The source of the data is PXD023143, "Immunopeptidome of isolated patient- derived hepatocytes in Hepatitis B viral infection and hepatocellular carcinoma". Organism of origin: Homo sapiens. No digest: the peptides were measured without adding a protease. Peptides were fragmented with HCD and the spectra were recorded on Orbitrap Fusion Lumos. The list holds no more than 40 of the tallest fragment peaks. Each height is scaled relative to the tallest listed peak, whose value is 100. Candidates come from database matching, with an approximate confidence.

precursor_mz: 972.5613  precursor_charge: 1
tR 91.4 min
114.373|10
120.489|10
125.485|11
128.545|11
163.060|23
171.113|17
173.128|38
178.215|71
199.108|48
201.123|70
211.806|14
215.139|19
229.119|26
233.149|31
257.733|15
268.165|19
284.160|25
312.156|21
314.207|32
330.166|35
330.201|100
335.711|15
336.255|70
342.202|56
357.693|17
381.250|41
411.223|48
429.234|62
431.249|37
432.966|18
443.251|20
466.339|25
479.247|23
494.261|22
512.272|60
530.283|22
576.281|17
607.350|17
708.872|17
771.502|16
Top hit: EVVTTIPTI (confidence 55%); or SLLDLTPTI (confidence 30%)
More than one peptide fits the precursor and some of the fragments.
Measured neutral mass: 971.554 Da
Interpreted peaks (best match):
201.123  a2
215.139  y2-H2O
229.119  b2
233.149  y2
330.201  y3
411.223  b4-H2O
429.234  b4
512.272  b5-H2O
530.283  b5